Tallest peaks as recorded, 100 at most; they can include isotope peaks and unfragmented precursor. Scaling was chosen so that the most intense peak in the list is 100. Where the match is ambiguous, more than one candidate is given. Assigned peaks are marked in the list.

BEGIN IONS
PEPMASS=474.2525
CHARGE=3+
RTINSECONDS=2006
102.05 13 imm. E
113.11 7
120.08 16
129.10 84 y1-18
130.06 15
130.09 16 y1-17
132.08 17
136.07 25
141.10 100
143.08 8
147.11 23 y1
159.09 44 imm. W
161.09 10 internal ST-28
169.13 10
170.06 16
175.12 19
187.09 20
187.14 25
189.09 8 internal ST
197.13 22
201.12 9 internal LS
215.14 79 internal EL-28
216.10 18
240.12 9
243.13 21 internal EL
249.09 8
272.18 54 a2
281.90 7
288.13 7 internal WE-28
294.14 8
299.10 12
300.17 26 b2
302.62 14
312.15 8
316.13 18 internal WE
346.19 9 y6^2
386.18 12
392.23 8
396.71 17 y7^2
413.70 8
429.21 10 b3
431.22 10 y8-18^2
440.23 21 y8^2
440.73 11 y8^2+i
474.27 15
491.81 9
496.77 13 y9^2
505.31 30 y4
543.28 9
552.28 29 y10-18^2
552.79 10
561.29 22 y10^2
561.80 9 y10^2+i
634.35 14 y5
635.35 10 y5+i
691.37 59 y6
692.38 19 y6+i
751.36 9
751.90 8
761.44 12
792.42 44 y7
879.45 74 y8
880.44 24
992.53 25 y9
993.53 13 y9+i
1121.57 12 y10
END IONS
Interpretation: LWELSTGETTRK
How sure: high
Modifications: none
Chemical formula: C62H101N17O21
Precursor error: -0.1 ppm
Protein match: Uncharacterized protein (ASPBRDRAFT_39823, A0A1L9USF9)
Residues: 89-100
Measured neutral mass: 1419.736 Da

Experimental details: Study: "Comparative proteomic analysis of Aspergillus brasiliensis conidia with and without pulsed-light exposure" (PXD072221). Organism(s): Aspergillus brasiliensis CBS 101740. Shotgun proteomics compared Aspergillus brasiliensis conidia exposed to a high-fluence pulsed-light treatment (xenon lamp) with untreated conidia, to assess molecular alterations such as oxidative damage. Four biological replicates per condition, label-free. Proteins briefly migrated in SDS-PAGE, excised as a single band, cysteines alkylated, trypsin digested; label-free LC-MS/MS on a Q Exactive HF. Recorded for this sample: strain: CBS 101740; material: conidia; treatment: pulsed light; dose: 1.24 J/cm2. The protease here was trypsin. The instrument was Q Exactive HF.